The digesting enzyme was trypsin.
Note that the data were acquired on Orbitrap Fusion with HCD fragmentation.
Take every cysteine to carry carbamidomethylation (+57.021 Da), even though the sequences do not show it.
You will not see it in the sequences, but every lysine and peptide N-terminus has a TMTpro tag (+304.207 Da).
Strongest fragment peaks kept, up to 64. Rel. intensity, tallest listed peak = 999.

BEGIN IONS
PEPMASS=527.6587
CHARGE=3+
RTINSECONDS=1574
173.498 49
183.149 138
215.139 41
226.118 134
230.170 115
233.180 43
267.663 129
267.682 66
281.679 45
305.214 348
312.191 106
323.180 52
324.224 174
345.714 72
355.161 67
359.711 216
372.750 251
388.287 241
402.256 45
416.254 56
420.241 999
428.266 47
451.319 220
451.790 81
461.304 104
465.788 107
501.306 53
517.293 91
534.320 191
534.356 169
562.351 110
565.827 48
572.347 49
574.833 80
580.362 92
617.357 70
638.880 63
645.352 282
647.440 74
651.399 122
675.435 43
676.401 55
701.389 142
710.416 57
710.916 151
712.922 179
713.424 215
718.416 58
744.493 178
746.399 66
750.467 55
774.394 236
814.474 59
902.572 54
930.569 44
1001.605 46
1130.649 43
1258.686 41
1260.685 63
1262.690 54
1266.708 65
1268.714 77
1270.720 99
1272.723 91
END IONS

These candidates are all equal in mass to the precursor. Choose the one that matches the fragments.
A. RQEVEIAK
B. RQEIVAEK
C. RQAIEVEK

RQEIVAEK, labeled B. How many b and y ions does each candidate match? 5 for A, 13 for B and 6 for C.

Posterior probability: 0.99
Interpreted peaks: 281.679 (y2-H2O(2+)) | 305.214 (whole tag) | 359.711 (b3(2+)) | 416.254 (b4(2+)) | 451.319 (y1) | 465.788 (b5(2+)) | 501.306 (b6(2+)) | 562.351 (y2-H2O) | 565.827 (b7(2+)) | 572.347 (b2-NH3) | 580.362 (y2) | 651.399 (y3) | 701.389 (b3-NH3) | 718.416 (b3) | 750.467 (y4) | 814.474 (b4-NH3) | 902.572 (a5) | 930.569 (b5) | 1001.605 (b6) | 1130.649 (b7)